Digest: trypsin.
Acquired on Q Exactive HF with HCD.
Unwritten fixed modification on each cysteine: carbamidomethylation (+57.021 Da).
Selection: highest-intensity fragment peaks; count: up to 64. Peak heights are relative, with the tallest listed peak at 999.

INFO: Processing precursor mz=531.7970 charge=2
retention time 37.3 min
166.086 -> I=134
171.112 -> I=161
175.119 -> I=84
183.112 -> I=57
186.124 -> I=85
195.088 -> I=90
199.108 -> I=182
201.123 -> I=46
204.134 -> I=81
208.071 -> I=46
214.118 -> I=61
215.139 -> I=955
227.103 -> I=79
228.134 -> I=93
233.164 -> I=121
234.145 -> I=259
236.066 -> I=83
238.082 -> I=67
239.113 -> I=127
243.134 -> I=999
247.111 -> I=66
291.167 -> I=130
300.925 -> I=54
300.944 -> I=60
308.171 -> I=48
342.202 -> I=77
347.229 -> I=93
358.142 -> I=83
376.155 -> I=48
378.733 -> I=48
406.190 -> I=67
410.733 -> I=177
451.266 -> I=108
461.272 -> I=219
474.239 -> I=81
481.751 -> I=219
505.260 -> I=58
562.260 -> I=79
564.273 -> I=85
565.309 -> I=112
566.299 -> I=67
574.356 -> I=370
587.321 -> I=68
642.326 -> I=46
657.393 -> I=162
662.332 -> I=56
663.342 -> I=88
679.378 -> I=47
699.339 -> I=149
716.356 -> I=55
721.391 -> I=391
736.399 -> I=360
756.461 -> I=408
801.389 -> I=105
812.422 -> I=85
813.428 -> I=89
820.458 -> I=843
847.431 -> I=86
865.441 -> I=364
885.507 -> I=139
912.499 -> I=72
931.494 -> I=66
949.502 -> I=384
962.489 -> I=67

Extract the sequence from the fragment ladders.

The precursor at m/z 531.7970 with charge 2+ has a neutral mass of 1061.579 Da.

Stepping through the y ions from the C-terminus, beginning from water plus a proton (19.018):
y2 234.145: +215.127 = possibly K + S (order not shown)
y3 347.229: +113.084 = L/I
y4 461.272: +114.043 = N
y5 574.356: +113.084 = L/I
y6 721.391: +147.035 = M(+15.99)
y7 820.458: +99.067 = V
y8 949.502: +129.044 = E
Mass difference, last y ion to MH+: 113.08 = L/I

In the b series, reading runs from the N-terminus and begins at a proton (1.007):
b2 243.134: +242.127 = possibly E + L/I, or K + N (order not shown)
b3 342.202: +99.068 = V

That gives LEVM(ox)LNL(215.127 Da); these steps do not settle the rest. L is written for L/I.

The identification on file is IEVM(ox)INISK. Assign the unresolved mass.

- SK: calculated 215.127, observed 215.127
The whole peptide comes to 1061.579 Da, against 1061.579 measured.

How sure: 99%
What each peak is: {"int. IS-H2O": 183.112, "int. IS": 201.123, "a2": 215.139, "int. IN": 228.134, "y2": 234.145, "b2": 243.134, "int. VM(ox)": 247.111, "b3": 342.202, "y3": 347.229, "int. EVM(ox)-H2O": 358.142, "int. EVM(ox)": 376.155, "y7-CH4SO++": 378.733, "y7++": 410.733, "y4": 461.272, "int. VM(ox)IN": 474.239, "y5": 574.356, "y6-CH4SO": 657.393, "b6-NH3": 699.339, "y6": 721.391, "y7-CH4SO": 756.461, "b7-NH3": 812.422, "b7-NH3 M+1": 813.428, "y7": 820.458, "y8-CH4SO": 885.507, "y8-H2O": 931.494, "y8": 949.502}